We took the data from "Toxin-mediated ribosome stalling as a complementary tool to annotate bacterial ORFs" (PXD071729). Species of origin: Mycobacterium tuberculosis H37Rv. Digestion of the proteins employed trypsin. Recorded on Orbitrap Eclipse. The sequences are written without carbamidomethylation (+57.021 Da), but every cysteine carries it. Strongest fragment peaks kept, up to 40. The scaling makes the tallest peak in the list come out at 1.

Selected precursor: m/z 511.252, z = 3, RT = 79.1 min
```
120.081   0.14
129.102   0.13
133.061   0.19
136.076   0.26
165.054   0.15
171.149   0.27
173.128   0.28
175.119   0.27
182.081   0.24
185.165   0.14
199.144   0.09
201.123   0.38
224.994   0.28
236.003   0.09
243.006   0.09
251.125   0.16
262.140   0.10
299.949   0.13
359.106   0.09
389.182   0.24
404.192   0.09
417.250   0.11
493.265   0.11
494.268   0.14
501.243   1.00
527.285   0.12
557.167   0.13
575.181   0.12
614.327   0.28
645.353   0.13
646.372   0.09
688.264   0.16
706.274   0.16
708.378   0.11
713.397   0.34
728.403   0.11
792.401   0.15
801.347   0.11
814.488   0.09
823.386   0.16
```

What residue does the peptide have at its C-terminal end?
R, that is, arginine.

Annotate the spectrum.
y1 175.119, y4²⁺ 251.125, b3-H2O 359.106, y3 404.192, y4 501.243, b5-H2O 575.181, y5 614.327, b6-H2O 688.264, b6 706.274, y6 713.397, b7-H2O 801.347

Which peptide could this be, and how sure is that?
#1 ESCDTLIVIPNDR [99%]

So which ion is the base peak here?
Peak at m/z 501.243, assigned y4: the last 4 residues (PNDR), charge 1+.